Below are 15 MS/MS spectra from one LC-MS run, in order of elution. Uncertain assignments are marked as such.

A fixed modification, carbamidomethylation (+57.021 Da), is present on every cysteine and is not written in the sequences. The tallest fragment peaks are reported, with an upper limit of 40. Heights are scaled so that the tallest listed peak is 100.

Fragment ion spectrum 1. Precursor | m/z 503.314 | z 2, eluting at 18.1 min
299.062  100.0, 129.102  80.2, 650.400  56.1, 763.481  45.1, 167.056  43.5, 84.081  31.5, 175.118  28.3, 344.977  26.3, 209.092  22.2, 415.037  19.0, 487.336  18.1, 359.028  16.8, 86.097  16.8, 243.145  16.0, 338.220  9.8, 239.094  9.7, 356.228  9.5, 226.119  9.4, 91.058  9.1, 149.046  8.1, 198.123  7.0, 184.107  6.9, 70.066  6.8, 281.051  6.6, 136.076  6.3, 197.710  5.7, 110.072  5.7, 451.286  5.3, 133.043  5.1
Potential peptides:
#1 KNLLSKFR [low, 60%]
#2 none of these [low, 40%]
Fragment assignments:
* 650.400 = y5
* 763.481 = y6
* 84.081 = imm. K-NH3
* 175.118 = y1
* 86.097 = imm. L/I
* 243.145 = b2
* 338.220 = b3-H2O
* 356.228 = b3
* 226.119 = b2-NH3

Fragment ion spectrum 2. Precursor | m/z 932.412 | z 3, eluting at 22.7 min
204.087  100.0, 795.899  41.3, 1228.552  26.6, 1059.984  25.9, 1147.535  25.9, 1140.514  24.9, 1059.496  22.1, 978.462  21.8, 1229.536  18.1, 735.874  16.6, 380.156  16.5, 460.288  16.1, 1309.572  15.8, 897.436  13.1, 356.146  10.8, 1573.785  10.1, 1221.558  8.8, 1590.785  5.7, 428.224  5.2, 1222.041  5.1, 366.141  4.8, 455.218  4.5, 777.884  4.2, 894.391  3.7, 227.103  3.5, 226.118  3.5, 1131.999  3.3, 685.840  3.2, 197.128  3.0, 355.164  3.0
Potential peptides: unidentified

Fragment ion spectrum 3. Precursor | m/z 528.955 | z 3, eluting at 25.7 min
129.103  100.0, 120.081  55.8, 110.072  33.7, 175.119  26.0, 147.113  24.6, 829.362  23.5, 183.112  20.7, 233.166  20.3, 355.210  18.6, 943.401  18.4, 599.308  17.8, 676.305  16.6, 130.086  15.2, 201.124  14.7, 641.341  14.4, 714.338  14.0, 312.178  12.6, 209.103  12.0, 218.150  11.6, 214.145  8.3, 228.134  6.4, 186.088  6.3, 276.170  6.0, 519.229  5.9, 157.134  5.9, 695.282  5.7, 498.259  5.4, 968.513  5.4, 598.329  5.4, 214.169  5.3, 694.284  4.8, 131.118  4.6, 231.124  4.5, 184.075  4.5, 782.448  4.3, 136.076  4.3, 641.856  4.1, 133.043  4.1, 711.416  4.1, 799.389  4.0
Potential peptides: not identified

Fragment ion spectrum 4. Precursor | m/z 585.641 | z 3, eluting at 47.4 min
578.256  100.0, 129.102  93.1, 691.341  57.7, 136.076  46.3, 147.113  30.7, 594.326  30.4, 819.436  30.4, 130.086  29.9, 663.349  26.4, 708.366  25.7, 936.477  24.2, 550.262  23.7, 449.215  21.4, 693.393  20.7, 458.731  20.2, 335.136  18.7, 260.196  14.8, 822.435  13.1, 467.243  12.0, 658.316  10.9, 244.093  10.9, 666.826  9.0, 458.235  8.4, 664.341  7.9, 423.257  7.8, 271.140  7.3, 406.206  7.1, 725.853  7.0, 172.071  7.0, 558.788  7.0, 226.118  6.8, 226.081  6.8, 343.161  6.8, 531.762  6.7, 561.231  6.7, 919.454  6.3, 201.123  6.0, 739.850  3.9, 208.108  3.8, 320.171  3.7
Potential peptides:
#1 RYEEIKNEVGNYIK [very high, 99%]
Fragment assignments:
* 578.256 = b4
* 129.102 = y1-H2O
* 691.341 = b5
* 136.076 = imm. Y
* 147.113 = y1
* 594.326 = y5
* 819.436 = b6
* 130.086 = y1-NH3
* 663.349 = a5
* 936.477 = y8
* 550.262 = a4
* 449.215 = b3
* 693.393 = y6
* 458.731 = b7-NH3 2+
* 335.136 = internal GNY
* 260.196 = y2
* 822.435 = y7
* 467.243 = b7 2+
* 658.316 = b11-NH3 2+
* 244.093 = internal NE
* 666.826 = b11 2+
* 458.235 = b7-H2O 2+
* 423.257 = y3
* 271.140 = internal VGN
* 172.071 = internal GN
* 226.081 = internal NE-H2O
* 343.161 = internal NEV
* 531.762 = b8 2+
* 561.231 = b4-NH3
* 919.454 = y8-NH3
* 739.850 = b12-NH3 2+
* 320.171 = b2

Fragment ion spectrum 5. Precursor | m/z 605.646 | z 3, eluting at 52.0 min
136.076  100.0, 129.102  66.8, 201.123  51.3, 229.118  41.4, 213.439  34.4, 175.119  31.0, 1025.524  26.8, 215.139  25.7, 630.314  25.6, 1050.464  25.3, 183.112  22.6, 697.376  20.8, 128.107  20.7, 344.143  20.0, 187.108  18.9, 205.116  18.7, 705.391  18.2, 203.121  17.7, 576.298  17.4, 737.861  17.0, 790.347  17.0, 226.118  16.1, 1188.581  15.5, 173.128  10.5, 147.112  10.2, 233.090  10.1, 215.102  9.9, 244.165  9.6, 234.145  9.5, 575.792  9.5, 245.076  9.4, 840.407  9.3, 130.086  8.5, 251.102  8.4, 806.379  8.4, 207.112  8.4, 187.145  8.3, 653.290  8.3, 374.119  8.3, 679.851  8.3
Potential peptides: unknown

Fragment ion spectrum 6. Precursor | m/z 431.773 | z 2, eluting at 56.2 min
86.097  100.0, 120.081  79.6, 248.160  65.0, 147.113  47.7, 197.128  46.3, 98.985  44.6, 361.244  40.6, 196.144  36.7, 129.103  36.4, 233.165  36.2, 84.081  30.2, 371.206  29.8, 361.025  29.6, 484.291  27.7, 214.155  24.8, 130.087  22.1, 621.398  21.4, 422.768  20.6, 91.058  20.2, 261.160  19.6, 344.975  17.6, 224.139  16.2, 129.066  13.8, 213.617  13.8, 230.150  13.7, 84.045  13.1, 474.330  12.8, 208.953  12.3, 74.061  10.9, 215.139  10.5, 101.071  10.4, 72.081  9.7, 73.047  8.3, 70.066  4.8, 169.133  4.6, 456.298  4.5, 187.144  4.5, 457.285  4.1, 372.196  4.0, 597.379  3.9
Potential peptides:
#1 QIFIITK [high, 95%]
Fragment assignments:
* 86.097 = imm. L/I
* 120.081 = imm. F
* 248.160 = y2
* 147.113 = y1
* 197.128 = internal IT-H2O
* 361.244 = y3
* 129.103 = y1-H2O
* 233.165 = internal IF-CO
* 84.081 = imm. K-NH3
* 371.206 = b3-H2O
* 484.291 = b4-H2O
* 214.155 = a2
* 130.087 = y1-NH3
* 621.398 = y5
* 422.768 = precursor-H2O 2+
* 261.160 = internal IF
* 224.139 = b2-H2O
* 230.150 = y2-H2O
* 84.045 = imm. Q-NH3
* 474.330 = y4
* 74.061 = imm. T
* 215.139 = internal IT
* 101.071 = a1
* 187.144 = internal IT-CO
* 372.196 = b3-NH3
* 597.379 = b5-H2O

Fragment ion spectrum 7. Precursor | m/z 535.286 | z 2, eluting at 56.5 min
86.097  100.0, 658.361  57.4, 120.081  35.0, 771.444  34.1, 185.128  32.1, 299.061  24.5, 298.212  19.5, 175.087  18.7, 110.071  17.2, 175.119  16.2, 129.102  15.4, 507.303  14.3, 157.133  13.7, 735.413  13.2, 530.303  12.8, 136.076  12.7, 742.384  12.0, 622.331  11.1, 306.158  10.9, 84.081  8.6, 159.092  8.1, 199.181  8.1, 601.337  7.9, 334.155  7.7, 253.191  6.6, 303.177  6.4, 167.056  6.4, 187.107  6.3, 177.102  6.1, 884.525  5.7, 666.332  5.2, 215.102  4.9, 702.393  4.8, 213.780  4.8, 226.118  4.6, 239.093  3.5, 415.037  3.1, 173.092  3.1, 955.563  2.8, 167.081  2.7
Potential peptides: unassigned

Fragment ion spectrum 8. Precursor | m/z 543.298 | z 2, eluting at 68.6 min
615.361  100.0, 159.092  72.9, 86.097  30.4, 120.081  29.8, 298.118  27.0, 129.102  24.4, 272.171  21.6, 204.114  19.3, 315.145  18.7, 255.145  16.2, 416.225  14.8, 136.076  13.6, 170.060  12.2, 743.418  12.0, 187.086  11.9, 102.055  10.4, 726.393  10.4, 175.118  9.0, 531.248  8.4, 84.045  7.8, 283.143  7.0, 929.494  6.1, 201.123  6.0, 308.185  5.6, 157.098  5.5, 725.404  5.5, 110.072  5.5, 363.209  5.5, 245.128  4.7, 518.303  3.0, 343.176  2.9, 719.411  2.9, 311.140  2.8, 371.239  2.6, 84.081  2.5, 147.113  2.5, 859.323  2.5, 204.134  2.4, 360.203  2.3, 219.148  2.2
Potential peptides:
#1 GVWQPFVPR [very high, 99%]
Fragment assignments:
* 615.361 = y5
* 159.092 = imm. W
* 120.081 = imm. F
* 129.102 = a2
* 272.171 = y2
* 315.145 = internal WQ
* 255.145 = y2-NH3
* 743.418 = y6
* 726.393 = y6-NH3
* 175.118 = y1
* 84.045 = imm. Q-NH3
* 929.494 = y7
* 308.185 = y5 2+
* 157.098 = b2
* 245.128 = internal PF
* 518.303 = y4
* 343.176 = b3
* 371.239 = y3

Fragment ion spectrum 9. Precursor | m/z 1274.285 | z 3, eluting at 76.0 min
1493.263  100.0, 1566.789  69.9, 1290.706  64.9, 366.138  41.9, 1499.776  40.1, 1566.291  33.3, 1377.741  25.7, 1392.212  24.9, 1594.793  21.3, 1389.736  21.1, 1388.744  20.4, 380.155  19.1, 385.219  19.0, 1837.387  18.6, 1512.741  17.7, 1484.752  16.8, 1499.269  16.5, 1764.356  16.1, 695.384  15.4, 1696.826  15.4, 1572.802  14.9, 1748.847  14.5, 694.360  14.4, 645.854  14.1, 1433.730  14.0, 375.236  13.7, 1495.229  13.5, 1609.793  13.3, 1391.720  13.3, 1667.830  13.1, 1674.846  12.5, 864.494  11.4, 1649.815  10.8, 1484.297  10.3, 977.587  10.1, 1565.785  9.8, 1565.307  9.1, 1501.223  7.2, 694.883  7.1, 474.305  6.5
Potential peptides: no confident match

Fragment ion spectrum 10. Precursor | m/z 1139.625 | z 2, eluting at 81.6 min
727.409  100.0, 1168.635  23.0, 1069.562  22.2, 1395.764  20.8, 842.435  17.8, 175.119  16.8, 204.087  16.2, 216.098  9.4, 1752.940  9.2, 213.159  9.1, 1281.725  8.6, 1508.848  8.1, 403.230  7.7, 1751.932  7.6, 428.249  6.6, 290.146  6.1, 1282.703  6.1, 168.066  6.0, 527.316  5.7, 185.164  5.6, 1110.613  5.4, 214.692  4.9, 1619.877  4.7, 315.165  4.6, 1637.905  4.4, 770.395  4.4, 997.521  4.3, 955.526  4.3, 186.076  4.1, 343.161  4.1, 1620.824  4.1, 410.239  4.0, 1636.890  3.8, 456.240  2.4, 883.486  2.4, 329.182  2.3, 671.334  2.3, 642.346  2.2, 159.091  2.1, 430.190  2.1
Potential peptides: no reliable match

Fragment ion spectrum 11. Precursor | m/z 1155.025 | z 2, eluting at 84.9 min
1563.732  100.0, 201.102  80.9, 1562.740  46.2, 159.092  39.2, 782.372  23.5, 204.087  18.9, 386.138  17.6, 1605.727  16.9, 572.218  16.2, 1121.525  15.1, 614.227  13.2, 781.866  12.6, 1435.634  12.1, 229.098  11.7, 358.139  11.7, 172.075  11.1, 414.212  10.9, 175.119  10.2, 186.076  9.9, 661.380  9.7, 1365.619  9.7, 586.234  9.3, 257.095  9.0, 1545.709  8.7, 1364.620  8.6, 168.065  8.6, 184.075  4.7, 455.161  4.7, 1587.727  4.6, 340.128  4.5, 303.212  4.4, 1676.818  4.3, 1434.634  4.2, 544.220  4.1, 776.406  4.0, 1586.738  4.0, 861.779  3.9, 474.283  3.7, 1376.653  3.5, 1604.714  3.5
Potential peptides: no reliable match

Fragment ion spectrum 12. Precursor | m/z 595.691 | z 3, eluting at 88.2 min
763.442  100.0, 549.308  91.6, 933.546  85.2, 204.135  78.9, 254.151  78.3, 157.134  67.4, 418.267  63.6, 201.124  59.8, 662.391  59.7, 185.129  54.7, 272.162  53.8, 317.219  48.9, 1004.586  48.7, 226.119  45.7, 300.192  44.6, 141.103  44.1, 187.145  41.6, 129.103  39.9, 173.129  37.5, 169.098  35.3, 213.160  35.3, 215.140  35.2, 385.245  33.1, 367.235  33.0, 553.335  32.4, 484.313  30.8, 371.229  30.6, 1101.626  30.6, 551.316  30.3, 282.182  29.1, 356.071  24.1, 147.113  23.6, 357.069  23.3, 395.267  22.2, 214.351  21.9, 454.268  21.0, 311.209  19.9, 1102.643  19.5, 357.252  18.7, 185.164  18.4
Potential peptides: unassigned

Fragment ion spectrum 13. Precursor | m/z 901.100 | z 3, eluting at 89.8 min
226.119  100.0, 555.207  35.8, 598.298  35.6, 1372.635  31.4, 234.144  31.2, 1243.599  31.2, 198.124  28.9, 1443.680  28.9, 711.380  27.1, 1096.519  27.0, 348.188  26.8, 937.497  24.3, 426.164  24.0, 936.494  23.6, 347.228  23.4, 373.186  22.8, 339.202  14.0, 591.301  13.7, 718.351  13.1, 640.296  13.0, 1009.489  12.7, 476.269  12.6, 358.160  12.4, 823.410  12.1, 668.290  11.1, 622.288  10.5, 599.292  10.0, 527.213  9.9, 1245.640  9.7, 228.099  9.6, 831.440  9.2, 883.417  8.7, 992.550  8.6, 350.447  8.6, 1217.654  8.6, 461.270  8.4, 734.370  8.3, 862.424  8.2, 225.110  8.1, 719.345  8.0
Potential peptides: not identified
Some peaks fit a peptide that may have been co-isolated: TGSLAEFSFQSGENISK (2+, m/z 901.43): y2 234.144, y3 347.228, y4 461.270, y7 734.370, y8 862.424, y9 1009.489, y11 1243.599, y12 1372.635, y13 1443.680

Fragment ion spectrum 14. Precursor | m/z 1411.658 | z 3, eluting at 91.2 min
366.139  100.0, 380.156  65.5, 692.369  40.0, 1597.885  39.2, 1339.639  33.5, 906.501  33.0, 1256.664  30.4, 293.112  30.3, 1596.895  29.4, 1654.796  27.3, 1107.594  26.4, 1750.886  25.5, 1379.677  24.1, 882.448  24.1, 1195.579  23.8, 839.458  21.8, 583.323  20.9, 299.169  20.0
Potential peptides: not identified

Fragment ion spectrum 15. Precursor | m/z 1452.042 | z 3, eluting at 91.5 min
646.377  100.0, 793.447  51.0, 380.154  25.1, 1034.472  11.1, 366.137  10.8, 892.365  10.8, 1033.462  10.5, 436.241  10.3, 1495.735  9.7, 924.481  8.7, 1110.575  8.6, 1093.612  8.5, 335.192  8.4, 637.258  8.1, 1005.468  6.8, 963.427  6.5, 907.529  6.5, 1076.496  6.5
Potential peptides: no reliable match

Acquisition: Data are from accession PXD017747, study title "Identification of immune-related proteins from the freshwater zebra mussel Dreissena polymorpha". Organism of origin: Dreissena polymorpha. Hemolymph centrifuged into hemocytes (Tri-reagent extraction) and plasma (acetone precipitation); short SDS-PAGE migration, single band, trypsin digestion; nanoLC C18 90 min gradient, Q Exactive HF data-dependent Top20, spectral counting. Enzyme: trypsin. The instrument in this experiment was Q Exactive HF.